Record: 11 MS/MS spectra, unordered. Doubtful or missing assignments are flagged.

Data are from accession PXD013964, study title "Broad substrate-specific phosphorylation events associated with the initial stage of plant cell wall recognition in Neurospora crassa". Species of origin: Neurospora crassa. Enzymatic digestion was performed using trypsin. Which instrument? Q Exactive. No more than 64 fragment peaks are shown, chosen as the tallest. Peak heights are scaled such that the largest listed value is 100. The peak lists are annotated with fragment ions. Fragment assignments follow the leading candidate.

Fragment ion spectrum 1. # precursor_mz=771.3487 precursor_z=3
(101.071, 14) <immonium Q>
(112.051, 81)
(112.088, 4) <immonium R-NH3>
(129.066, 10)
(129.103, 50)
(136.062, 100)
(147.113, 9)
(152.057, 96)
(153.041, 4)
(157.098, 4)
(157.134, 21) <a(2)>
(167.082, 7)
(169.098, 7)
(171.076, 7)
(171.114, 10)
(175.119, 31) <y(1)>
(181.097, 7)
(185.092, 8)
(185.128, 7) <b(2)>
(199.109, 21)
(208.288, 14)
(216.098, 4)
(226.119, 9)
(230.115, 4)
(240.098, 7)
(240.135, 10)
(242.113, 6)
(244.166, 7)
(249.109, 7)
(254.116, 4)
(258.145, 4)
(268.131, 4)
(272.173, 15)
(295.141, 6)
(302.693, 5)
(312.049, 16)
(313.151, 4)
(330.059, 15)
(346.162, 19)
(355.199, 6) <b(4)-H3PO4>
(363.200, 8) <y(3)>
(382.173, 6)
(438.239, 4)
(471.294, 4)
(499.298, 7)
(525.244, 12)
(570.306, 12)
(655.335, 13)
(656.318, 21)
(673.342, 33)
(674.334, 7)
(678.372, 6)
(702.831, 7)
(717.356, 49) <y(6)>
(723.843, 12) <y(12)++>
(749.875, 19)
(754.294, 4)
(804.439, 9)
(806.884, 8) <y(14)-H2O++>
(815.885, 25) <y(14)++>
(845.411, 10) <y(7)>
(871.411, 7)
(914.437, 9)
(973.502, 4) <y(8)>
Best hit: ALS(+79.97)TTQPSQSEEKQPQETSR, probability 0.35; alternatively ALST(+79.97)TQPSQSEEKQPQETSR, probability 0.25; alternatively ALSTT(+79.97)QPSQSEEKQPQETSR, probability 0.20; alternatively ALSTTQPS(+79.97)QSEEKQPQETSR, probability 0.05
Positional isomers that this scan does not fully resolve.
Source protein: non-specific serine/threonine protein kinase (stk-10, V5IQP2); Species: Neurospora crassa; Neutral mass: 2311.024 Da

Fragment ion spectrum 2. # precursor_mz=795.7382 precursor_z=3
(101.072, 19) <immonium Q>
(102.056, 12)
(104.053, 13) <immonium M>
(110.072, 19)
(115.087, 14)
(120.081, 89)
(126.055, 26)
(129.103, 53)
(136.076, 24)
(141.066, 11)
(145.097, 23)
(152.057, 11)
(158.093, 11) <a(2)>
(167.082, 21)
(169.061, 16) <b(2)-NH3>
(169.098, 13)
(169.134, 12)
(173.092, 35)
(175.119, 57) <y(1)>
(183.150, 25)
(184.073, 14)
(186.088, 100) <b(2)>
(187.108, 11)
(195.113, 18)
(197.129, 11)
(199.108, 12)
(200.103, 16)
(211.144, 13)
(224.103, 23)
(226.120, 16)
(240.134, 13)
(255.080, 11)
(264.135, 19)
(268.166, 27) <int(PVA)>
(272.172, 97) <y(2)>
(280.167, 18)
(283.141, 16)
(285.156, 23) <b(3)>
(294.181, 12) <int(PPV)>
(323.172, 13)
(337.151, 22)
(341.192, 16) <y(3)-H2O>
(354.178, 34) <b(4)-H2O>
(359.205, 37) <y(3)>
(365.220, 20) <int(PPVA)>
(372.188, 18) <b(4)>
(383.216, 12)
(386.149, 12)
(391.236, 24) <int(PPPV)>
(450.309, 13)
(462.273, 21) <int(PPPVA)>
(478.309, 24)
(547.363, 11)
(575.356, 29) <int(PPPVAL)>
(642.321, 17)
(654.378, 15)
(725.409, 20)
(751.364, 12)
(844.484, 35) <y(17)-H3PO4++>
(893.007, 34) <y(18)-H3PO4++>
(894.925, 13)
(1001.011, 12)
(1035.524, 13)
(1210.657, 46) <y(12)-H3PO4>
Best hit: ANVSMPPPVALPQAS(+79.97)SSLAKSPR, probability 0.25; alternatively ANVSMPPPVALPQASSSLAKS(+79.97)PR, probability 0.25; alternatively ANVSMPPPVALPQASS(+79.97)SLAKSPR, probability 0.20; alternatively ANVSMPPPVALPQASSS(+79.97)LAKSPR, probability 0.15
Positional isomers that this scan does not fully resolve.
Source protein: Inositol hexakisphosphate and diphosphoinositol-pentakisphosphate kinase (NCU07010, V5IPD8); Species: Neurospora crassa; Neutral mass: 2384.193 Da

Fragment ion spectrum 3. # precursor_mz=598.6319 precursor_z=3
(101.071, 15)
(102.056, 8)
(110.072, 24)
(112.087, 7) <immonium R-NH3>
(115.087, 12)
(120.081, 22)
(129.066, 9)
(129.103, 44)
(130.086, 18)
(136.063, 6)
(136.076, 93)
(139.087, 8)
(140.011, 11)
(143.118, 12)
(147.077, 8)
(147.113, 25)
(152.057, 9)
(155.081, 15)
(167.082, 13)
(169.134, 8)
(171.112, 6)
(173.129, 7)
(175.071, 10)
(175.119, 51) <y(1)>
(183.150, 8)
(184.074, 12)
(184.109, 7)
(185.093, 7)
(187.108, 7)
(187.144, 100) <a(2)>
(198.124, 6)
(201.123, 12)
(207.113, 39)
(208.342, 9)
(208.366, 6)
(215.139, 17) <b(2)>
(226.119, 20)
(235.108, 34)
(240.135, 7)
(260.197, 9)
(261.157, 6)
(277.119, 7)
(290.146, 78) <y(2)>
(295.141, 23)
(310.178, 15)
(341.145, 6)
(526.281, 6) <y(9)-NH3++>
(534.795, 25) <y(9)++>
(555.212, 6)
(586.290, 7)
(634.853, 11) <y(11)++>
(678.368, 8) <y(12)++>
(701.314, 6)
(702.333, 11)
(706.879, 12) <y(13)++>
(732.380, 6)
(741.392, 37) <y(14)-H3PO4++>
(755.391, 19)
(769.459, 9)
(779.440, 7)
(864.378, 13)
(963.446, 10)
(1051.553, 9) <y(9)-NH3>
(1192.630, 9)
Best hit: TLS(+79.97)GSSLPIRPLSDDR, probability 0.99
Calculated monoisotopic mass: 1792.8720 Da; Source protein: Frequency clock protein (frq, P19970); Species: Neurospora crassa; Neutral mass: 1792.874 Da

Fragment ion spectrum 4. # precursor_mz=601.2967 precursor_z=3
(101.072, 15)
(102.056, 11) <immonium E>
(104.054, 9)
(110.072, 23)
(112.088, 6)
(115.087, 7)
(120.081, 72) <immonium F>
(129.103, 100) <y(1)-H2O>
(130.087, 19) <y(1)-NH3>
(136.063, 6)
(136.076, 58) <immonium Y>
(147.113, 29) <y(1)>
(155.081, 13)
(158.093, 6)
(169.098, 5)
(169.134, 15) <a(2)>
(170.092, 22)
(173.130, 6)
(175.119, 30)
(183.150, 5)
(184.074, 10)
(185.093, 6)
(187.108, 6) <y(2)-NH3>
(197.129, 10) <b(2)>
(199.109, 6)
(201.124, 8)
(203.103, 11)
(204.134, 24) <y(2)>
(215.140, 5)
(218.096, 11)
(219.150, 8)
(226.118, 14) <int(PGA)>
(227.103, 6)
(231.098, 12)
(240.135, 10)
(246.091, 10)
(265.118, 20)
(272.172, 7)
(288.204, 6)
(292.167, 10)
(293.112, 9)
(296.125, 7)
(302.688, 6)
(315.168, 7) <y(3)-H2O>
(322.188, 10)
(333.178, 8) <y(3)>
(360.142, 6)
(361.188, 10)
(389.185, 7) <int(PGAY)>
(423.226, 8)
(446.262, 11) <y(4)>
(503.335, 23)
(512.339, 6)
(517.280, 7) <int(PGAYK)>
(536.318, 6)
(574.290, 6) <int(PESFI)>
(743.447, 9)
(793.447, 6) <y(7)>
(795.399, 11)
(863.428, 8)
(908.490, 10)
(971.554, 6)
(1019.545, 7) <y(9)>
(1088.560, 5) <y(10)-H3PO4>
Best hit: VPGAYKS(+79.97)PESFILEGK, probability 0.85; alternatively VPGAY(+79.97)KSPESFILEGK, probability 0.10
Positional isomers that this scan does not fully resolve.
Calculated monoisotopic mass: 1800.8699 Da; Source protein: Nucleolar protein 12 (nop-12, Q7S2L7); Species: Neurospora crassa; Neutral mass: 1800.868 Da

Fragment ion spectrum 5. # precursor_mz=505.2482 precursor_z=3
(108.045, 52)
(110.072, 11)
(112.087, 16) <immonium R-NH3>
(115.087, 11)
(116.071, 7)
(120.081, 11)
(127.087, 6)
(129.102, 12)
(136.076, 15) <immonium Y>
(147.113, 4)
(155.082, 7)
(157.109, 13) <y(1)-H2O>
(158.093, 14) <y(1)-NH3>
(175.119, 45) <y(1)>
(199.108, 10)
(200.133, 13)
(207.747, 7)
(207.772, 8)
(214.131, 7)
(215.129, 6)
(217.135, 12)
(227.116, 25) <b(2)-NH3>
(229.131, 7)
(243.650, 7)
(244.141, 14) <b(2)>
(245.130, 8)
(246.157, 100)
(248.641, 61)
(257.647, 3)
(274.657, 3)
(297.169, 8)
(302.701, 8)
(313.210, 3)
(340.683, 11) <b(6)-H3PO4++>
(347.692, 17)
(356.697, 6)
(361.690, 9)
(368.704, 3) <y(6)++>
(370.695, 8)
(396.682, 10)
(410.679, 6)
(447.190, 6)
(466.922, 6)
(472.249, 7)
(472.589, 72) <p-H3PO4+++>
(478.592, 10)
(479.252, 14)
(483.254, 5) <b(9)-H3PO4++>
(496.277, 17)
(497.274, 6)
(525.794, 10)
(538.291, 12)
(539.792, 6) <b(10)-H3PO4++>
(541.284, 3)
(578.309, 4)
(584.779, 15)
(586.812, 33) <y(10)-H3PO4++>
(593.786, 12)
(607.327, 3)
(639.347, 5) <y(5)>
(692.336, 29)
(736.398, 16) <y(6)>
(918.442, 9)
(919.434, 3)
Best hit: SRPNS(+79.97)RPTSIYR, probability 0.99
Calculated monoisotopic mass: 1512.7198 Da; Source protein: Altered inheritance of mitochondria protein 21 (NCU04757, Q7S696); Species: Neurospora crassa; Neutral mass: 1512.723 Da

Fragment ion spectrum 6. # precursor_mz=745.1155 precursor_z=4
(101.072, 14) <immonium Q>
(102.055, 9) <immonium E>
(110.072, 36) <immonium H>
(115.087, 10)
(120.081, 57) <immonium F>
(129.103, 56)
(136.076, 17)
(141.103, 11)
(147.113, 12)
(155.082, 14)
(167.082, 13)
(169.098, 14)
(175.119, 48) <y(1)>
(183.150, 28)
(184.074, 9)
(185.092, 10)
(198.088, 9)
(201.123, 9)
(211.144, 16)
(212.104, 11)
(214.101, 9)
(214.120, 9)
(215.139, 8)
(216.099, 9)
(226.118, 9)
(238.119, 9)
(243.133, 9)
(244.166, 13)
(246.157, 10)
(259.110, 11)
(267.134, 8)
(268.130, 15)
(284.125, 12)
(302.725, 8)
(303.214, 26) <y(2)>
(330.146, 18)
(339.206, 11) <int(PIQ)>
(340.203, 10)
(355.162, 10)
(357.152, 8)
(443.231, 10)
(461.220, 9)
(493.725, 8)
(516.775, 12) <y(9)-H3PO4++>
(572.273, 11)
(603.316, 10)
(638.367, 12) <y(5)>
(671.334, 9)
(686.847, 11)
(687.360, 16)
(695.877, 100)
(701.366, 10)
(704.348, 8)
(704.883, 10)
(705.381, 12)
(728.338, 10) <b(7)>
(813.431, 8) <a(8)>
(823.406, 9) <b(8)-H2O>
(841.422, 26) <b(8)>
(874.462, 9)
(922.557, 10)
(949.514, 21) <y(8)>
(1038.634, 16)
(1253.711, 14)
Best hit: LGHSEFGLPIQSAAPSTPGT(+79.97)PVDSTFKR, probability 0.35; alternatively LGHSEFGLPIQSAAPST(+79.97)PGTPVDSTFKR, probability 0.30; alternatively LGHSEFGLPIQSAAPS(+79.97)TPGTPVDSTFKR, probability 0.15; alternatively LGHSEFGLPIQS(+79.97)AAPSTPGTPVDSTFKR, probability 0.05
Positional isomers that this scan does not fully resolve.
Source protein: Acetyl-CoA carboxylase (NCU08535, Q7SBL5); Species: Neurospora crassa; Neutral mass: 2976.433 Da

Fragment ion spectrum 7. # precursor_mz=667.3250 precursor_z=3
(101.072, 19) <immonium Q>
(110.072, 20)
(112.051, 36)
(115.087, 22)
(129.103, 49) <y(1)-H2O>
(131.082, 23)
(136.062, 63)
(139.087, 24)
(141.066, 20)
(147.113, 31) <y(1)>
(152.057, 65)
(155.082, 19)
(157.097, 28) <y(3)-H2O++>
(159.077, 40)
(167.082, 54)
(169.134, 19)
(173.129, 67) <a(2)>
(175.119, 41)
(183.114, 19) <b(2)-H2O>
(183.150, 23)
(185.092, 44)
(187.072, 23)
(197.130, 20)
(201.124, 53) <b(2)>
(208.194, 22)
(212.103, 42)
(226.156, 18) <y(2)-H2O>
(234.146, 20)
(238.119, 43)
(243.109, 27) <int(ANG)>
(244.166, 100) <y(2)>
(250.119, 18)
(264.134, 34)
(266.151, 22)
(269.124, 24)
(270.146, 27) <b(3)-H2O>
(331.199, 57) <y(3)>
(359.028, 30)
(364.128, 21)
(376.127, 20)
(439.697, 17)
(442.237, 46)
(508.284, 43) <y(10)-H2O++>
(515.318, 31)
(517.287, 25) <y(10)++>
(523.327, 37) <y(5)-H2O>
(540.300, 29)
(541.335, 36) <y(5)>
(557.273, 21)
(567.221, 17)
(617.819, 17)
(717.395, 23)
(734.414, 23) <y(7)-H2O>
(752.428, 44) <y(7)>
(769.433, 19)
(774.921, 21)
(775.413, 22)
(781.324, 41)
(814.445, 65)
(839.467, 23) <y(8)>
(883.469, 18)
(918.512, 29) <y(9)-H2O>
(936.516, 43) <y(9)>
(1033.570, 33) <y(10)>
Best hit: LSSANGAAQS(+79.97)PPSPNPISPK, probability 0.85
Calculated monoisotopic mass: 1998.9412 Da; Source protein: Cell wall biogenesis protein Mhp1 (NCU04329, Q1K712); Species: Neurospora crassa; Neutral mass: 1998.953 Da

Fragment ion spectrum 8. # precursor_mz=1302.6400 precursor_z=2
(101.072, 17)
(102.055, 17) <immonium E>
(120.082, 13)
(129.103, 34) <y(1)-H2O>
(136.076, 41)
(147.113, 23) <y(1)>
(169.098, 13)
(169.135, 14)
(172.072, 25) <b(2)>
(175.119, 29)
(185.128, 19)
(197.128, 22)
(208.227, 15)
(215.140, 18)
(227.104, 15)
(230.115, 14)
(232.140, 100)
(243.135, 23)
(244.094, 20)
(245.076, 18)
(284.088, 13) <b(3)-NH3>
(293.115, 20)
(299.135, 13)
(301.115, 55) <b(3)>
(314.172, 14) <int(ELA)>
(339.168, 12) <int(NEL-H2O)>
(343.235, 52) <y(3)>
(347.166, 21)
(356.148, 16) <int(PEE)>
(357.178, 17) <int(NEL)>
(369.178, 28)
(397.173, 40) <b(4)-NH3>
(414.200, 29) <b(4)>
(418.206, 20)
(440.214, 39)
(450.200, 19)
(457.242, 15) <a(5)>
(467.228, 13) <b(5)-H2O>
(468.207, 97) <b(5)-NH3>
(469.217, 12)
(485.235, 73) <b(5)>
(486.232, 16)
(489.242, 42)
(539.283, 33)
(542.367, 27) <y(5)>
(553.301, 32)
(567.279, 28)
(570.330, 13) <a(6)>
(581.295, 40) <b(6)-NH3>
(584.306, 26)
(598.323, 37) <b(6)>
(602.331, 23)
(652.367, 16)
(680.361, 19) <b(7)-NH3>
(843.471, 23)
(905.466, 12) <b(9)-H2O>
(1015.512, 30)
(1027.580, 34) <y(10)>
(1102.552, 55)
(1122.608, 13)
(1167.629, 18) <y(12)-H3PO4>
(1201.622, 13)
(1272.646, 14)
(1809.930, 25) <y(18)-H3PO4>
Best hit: GNELAIVPEESSIAS(+79.97)PSSVDAKPVK, probability 0.85
Calculated monoisotopic mass: 2603.2731 Da; Source protein: Peptidase S59 domain-containing protein (NCU04784, Q7S6Q1); Species: Neurospora crassa; Neutral mass: 2603.265 Da

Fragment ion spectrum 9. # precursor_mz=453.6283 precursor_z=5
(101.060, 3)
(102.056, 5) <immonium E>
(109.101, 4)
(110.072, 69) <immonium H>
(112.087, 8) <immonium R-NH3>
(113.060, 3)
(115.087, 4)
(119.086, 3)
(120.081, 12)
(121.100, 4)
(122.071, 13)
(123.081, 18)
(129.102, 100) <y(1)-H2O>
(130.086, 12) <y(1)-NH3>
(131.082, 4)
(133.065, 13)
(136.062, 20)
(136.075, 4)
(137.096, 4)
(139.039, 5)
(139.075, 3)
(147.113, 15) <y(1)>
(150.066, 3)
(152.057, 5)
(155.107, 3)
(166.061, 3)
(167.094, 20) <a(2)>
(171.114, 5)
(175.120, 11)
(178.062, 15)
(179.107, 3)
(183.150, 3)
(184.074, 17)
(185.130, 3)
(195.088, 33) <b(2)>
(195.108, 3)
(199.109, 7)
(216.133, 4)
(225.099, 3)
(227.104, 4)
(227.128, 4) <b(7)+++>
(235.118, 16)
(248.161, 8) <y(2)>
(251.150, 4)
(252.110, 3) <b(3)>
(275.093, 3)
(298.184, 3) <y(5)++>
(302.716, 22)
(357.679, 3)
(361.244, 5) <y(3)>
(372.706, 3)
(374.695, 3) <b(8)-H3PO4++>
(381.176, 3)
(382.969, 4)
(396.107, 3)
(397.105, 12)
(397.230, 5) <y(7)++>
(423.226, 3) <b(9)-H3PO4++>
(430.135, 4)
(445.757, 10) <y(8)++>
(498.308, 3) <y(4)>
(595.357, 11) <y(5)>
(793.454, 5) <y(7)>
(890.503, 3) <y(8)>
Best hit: GHGTGLRS(+79.97)PESSKPPTPHLTK, probability 0.70; alternatively GHGT(+79.97)GLRSPESSKPPTPHLTK, probability 0.15; alternatively GHGTGLRSPESS(+79.97)KPPTPHLTK, probability 0.10
Positional isomers that this scan does not fully resolve.
Source protein: Uncharacterized protein (NCU05565, V5ILF0); Species: Neurospora crassa; Neutral mass: 2263.105 Da

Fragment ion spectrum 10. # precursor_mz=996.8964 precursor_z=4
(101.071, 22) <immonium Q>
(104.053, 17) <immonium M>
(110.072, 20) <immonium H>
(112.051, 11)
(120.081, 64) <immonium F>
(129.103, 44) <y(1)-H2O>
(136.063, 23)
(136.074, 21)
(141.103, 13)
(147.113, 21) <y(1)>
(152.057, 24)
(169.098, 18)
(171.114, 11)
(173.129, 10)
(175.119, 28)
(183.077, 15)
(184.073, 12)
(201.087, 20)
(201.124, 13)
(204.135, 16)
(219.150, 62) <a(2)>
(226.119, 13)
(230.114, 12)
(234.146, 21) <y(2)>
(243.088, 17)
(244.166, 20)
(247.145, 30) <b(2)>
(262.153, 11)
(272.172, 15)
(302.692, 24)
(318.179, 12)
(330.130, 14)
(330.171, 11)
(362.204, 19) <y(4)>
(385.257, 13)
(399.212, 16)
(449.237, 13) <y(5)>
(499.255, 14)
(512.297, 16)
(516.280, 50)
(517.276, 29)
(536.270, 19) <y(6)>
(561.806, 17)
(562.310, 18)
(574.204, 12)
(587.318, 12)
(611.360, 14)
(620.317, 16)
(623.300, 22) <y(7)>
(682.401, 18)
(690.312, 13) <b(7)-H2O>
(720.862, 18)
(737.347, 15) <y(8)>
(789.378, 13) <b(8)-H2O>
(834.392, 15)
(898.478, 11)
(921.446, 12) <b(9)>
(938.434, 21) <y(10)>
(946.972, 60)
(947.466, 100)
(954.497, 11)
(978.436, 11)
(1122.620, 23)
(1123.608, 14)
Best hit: FVTSDGTVNMQDS(+79.97)AIDDEVHMSGDEGDNSNNSSSGASK, probability 0.35; alternatively FVTS(+79.97)DGTVNMQDSAIDDEVHMSGDEGDNSNNSSSGASK, probability 0.15; alternatively FVTSDGTVNMQDSAIDDEVHMS(+79.97)GDEGDNSNNSSSGASK, probability 0.15; alternatively FVT(+79.97)SDGTVNMQDSAIDDEVHMSGDEGDNSNNSSSGASK, probability 0.10
Positional isomers that this scan does not fully resolve.
Neutral mass: 3983.556 Da

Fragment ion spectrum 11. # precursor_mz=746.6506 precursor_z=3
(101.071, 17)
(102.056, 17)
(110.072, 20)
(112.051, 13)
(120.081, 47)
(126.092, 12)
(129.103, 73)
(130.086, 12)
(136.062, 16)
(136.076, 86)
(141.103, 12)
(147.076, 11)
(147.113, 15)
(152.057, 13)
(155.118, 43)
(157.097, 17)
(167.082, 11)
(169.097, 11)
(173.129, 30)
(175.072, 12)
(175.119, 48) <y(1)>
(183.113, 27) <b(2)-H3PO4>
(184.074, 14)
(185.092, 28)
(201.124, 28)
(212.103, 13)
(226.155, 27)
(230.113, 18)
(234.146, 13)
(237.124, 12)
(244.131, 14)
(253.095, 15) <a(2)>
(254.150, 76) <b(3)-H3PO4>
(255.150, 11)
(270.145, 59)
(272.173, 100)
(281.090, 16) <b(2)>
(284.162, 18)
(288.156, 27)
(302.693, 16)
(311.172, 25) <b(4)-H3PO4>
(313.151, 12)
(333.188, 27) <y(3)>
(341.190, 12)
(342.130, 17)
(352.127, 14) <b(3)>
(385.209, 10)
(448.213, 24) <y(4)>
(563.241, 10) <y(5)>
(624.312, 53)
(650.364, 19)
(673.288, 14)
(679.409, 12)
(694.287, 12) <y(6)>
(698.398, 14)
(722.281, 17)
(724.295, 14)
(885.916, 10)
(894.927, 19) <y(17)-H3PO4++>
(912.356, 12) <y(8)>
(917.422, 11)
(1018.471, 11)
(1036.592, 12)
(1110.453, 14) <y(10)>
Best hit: S(+79.97)LAGVLRPSS(+79.97)PTSMMDDSAR, probability 0.80; alternatively S(+79.97)LAGVLRPS(+79.97)SPTSMMDDSAR, probability 0.20
Positional isomers that this scan does not fully resolve.
Source protein: ADF-H domain-containing protein (NCU00432, U9W3H7); Species: Neurospora crassa; Neutral mass: 2236.930 Da